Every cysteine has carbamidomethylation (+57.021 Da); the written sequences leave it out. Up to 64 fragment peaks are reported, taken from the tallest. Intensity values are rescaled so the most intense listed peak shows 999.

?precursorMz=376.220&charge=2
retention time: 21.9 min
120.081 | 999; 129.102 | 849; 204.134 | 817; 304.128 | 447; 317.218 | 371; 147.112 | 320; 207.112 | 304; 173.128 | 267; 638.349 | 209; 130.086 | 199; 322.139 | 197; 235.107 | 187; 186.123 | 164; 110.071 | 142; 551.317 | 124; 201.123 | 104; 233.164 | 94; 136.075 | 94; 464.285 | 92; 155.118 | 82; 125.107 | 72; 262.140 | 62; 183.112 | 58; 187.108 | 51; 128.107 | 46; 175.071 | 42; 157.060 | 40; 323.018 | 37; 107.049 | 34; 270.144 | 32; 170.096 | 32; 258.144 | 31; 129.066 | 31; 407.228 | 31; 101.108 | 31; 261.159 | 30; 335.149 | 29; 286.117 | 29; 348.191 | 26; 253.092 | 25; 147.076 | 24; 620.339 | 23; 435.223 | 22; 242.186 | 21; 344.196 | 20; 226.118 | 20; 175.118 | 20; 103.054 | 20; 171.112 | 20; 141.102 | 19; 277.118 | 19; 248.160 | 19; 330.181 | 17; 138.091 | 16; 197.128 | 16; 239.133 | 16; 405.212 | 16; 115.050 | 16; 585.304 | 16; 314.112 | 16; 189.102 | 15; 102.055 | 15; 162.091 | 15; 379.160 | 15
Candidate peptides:
1) LSSFIGK	confident
Chemical formula: C35H58N8O10 | Share of listed intensity explained: 85% | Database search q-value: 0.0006 | Source protein: Vitamin D-binding protein (GC, F6T0P6) | Species: Equus caballus | Peptide ends: one end was not made by the enzyme
Labelled peaks:
120.081 | 999 immonium F; 129.102 | 849 y1-H2O; 204.134 | 817 y2; 304.128 | 447 int. SSF-H2O; 317.218 | 371 y3; 147.112 | 320 y1; 207.112 | 304 int. SF-CO; 173.128 | 267 a2; 638.349 | 209 y6; 130.086 | 199 y1-NH3; 322.139 | 197 int. SSF; 235.107 | 187 int. SF; 186.123 | 164 y2-H2O; 110.071 | 142 n/a; 551.317 | 124 y5; 201.123 | 104 b2; 233.164 | 94 int. FI-CO; 136.075 | 94 n/a; 464.285 | 92 y4; 155.118 | 82 n/a; 125.107 | 72 n/a; 262.140 | 62 n/a; 183.112 | 58 b2-H2O; 187.108 | 51 y2-NH3; 128.107 | 46 n/a; 175.071 | 42 int. SS; 157.060 | 40 int. SS-H2O; 323.018 | 37 n/a; 107.049 | 34 n/a; 270.144 | 32 b3-H2O; 170.096 | 32 n/a; 258.144 | 31 n/a; 129.066 | 31 n/a; 407.228 | 31 a4; 101.108 | 31 immonium K; 261.159 | 30 int. FI; 335.149 | 29 n/a; 286.117 | 29 n/a; 348.191 | 26 int. SFI; 253.092 | 25 n/a; 147.076 | 24 int. SS-CO; 620.339 | 23 y6-H2O; 435.223 | 22 b4; 242.186 | 21 n/a; 344.196 | 20 n/a; 226.118 | 20 n/a; 175.118 | 20 n/a; 103.054 | 20 n/a; 171.112 | 20 int. IG; 141.102 | 19 n/a; 277.118 | 19 n/a; 248.160 | 19 n/a; 330.181 | 17 int. SFI-H2O; 138.091 | 16 n/a; 197.128 | 16 n/a; 239.133 | 16 n/a; 405.212 | 16 int. SFIG; 115.050 | 16 n/a; 585.304 | 16 n/a; 314.112 | 16 n/a; 189.102 | 15 n/a; 102.055 | 15 n/a; 162.091 | 15 n/a; 379.160 | 15 n/a

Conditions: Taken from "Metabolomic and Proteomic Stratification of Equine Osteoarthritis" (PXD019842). Organism(s): Equus caballus. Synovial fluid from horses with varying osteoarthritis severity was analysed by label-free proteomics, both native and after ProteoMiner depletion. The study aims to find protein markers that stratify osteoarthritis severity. Sample details: material: synovial fluid; extract: ProteoMiner depleted. The protease here was trypsin. MS used: Q Exactive.